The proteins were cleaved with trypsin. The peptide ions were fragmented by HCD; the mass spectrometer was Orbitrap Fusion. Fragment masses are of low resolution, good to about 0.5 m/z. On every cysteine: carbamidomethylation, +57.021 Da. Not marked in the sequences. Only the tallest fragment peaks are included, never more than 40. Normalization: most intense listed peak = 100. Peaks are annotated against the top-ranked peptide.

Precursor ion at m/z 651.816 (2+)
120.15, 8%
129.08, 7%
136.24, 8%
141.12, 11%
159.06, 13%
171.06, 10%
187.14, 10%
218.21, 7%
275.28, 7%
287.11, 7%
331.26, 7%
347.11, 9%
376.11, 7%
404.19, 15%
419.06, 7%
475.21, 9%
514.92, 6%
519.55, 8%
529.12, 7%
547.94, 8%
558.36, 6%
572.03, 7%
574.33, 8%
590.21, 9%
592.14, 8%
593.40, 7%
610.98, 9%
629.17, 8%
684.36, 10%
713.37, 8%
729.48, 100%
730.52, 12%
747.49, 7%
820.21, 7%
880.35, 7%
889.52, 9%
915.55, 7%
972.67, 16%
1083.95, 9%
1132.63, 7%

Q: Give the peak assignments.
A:
ion	m/z
immonium W	159.06
b2+	171.06
b3+	331.26
y3+	347.11
y5+	519.55
b5+	574.33
y7+	729.48
y7+ isotope	730.52
y8+	915.55
y9+	972.67
y10+	1132.63

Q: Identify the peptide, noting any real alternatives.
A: AVCGWPLGDTAR
Assignment confidence: confident